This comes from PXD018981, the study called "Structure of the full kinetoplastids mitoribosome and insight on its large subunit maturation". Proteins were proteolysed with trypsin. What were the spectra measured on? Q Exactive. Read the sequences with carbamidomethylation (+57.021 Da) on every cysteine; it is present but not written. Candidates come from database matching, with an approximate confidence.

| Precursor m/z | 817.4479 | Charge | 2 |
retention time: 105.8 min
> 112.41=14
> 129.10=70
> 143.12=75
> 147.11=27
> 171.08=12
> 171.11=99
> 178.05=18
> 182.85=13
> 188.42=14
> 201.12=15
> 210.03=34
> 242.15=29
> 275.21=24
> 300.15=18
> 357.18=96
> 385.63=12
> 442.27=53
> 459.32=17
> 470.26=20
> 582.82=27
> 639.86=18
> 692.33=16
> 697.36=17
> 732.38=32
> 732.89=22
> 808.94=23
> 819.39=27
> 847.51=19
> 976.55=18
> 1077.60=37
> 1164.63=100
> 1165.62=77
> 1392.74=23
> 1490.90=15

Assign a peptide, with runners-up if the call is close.
GLADISTEMKELAKK (near certain)

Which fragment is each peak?
y1-H2O	129.10
a2	143.12
y1	147.11
b2	171.11
int IS	201.12
b3	242.15
y2	275.21
int LAD	300.15
b4	357.18
a5	442.27
y4	459.32
b5	470.26
y10²⁺	582.82
y7	847.51
y8	976.55
y9	1077.60
y10	1164.63
y12	1392.74

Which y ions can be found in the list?
y1, y2, y4, y7, y8, y9, y10 and y12.

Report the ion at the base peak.
The peak at m/z 1164.63 comes from y10, that is, the last 10 residues (STEMKELAKK), charge 1+.

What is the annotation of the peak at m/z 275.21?
The ion y2 accounts for m/z 275.21: the last 2 residues (KK), charge 1+.